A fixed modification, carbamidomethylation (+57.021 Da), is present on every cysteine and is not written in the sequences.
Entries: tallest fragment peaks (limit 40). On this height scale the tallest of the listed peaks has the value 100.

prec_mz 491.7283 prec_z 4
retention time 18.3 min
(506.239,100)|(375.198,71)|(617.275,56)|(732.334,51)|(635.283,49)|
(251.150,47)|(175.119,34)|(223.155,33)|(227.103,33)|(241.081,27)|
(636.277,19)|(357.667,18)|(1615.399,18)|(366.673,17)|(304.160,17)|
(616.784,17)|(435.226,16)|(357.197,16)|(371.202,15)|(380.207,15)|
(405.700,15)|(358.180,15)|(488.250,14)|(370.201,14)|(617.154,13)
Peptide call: HLHNKQESEEPEMAER [90%]
Modifications: none
Formula: C80H126N26O30S
Theoretical neutral mass: 1962.8854 Da
Bond coverage: 7 of 15
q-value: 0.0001
Peak labels:
175.119  y1
223.155  a2
227.103  internal-EP
251.150  b2
304.160  y2
357.667  y6-H2O^2
366.673  y6^2
370.201  b3-H2O
371.202  internal-NKQ
375.198  y3
380.207  internal-HNK
435.226  b7-H2O^2
506.239  y4
616.784  b10^2
617.275  y5-H2O
635.283  y5
732.334  y6

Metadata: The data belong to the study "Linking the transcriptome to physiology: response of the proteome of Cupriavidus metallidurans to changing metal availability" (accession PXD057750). Sample from Cupriavidus metallidurans CH34. Experimental condition: medium: Tris-buffered mineral salt medium with sodium gluconate. The digest was prepared with trypsin. Acquired on Orbitrap Exploris 480 with HCD.